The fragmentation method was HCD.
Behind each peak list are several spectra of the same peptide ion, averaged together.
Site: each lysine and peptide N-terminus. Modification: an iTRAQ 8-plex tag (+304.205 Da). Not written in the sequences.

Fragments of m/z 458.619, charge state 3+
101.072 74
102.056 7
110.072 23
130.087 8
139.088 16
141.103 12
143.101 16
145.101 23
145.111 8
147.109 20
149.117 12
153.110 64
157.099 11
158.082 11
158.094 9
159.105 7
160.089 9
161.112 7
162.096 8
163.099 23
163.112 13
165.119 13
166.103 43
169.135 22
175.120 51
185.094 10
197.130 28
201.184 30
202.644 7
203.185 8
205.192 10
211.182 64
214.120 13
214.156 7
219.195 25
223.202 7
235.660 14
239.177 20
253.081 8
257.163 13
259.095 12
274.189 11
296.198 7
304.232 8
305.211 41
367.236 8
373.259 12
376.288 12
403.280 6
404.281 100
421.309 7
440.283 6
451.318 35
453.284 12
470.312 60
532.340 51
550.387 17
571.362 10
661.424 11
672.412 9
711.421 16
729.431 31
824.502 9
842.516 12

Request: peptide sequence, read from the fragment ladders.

Precursor m/z = 458.619, charge = 3+, neutral mass = 1372.835 Da.

y series, read from the C-terminus, beginning at water plus a proton (19.018):
y1 175.120: +156.102 = R
y2 274.189: +99.069 = V
y3 373.259: +99.070 = V
y4 470.312: +97.053 = P
y5 571.362: +101.050 = T
y6 672.412: +101.050 = T
y7 729.431: +57.019 = G
y8 842.516: +113.085 = L/I
How far from the last y ion to MH+? 531.33 = possibly A + R, or L/I + N, or Q + V, after taking off the terminal +304.21

From the N-terminus, the b series, with one proton (1.007) as its origin:
b1 404.281: +403.274 = V with the terminal +304.21
b2 532.340: +128.059 = Q

Match: VQLGTTPVVR, calculated mass 1372.835 Da. Caveat: nothing in these steps tells L from I.

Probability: 99%
Peaks accounted for: {"y1": 175.12, "y2": 274.19, "y3": 373.26, "y4": 470.31, "y4²⁺": 235.66, "y5": 571.36, "y6": 672.41, "y7": 729.43, "y8": 842.52, "b1": 404.28, "b2": 532.34, "y1-NH3": 158.09, "y2-NH3": 257.16, "y4-NH3": 453.28, "y7-H2O": 711.42, "y8-H2O": 824.50, "a1": 376.29, "int(PVV)": 296.20, "immonium Q": 101.07, "whole tag": 305.21}